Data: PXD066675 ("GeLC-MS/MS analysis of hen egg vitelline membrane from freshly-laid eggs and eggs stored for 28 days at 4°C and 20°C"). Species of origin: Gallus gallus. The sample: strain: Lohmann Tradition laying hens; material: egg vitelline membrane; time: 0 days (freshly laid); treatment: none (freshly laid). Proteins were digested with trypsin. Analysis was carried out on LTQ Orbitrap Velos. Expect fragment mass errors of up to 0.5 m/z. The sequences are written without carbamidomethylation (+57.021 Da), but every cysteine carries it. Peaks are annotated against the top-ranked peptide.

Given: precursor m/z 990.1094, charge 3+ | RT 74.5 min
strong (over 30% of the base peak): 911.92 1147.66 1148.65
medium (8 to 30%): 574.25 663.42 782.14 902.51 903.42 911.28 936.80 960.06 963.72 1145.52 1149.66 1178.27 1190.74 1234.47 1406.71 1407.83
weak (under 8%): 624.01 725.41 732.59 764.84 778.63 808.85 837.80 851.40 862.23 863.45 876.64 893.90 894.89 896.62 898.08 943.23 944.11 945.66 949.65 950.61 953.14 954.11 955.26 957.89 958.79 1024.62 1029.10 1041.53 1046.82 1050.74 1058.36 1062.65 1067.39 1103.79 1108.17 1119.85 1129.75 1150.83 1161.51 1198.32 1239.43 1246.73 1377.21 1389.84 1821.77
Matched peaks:
663.42 y6
949.65 y9
1147.66 y11
574.25 y11++
1246.73 y12
624.01 y12++
1406.71 y13
954.11 y17++
876.64 b8
1062.65 b9
1190.74 b10
732.59 b12++
782.14 b13++
862.23 b14++
911.28 b15++
960.06 b16++
902.51 b15-H2O++
1148.65 y11 M+1
1407.83 y13 M+1
Assignment: AKKSDCGEWQWSVCVPTNGDCGLGTR [very likely, 90%]
Modifications: only the fixed ones
Elemental formula: C123H190N38O42S3